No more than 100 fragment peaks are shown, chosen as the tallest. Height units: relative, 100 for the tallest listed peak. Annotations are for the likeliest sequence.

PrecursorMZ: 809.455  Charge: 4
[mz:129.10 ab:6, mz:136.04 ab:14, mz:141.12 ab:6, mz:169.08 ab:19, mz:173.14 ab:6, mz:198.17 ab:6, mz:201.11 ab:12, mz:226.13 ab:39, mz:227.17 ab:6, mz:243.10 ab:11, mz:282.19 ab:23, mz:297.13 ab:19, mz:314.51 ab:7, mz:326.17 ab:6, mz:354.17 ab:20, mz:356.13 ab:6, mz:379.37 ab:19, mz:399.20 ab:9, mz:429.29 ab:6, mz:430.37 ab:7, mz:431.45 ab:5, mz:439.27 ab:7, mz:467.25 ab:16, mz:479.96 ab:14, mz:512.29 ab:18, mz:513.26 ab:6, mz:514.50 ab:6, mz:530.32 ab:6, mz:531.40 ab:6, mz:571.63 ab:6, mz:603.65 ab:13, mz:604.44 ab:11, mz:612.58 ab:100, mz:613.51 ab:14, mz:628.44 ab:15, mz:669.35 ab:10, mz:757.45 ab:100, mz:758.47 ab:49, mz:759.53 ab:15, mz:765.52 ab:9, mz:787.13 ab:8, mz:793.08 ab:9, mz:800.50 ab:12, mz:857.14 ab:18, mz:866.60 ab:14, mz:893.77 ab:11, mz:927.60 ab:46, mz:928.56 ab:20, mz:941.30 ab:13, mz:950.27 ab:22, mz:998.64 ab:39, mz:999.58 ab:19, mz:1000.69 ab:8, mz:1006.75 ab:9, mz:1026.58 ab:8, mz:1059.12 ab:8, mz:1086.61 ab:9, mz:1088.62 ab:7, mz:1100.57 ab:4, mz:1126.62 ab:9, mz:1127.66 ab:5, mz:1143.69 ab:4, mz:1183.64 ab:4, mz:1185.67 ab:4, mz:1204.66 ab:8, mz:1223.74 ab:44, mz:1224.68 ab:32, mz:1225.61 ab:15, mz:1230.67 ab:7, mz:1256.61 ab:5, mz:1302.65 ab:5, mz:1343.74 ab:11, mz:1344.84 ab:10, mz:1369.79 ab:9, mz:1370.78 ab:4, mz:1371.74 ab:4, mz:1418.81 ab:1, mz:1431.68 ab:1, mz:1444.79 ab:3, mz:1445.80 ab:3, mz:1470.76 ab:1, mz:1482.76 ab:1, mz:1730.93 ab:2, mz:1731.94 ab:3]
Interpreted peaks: y4 = 430.37, y7 = 757.45, y7^2 = 379.37, y9 = 927.60, y10 = 998.64, y11 = 1126.62, y12 = 1223.74, y12^2 = 612.58, b2 = 201.11, b4 = 429.29, b5 = 530.32, b10 = 1086.61, b11 = 1143.69, b12 = 1230.67, b13 = 1343.74, b14 = 1444.79, b15^2 = 787.13, b17 = 1730.93, b19^2 = 950.27, b20^2 = 1006.75, y1-18 = 129.10, b3-18 = 282.19, b5-18 = 512.29, b17-18^2 = 857.14, b19-18^2 = 941.30, a2 = 173.14, b5-18 13C = 513.26, y7 13C = 758.47, y9 13C = 928.56, y10 13C = 999.58, y11 13C = 1127.66, y12 13C = 1224.68, b13 13C = 1344.84, b14 13C = 1445.80
Peptide candidates:
1) ISVETISSLRGSITQGTPALPQAGIPTEALVK, 0.98
PTMs: none | Elemental formula: C142H244N38O47 | Monoisotopic mass: 3233.7871 Da | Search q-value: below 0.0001 | From protein: Nuclear receptor corepressor 1 (Ncor1, Q60974) | Position in protein: 1164-1195 | Neutral mass: 3233.791 Da | Order not fixed by the main ion series: I1-S2, V3-E4, I6-R10, G16-T17, P18-A19, G24-I25, P26-E28, A29-K32

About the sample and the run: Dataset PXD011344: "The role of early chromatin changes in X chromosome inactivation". Sample organism: Mus musculus. Experimental condition: strain: TX1072 female embryonic stem cell line or derived clone; material: embryonic stem cell nuclear extract; extract: anti-FLAG immunoprecipitation, on-bead digest. Digestion was done with trypsin. Acquired on Orbitrap Fusion with HCD. MS2 resolution: low (0.5 m/z tolerance).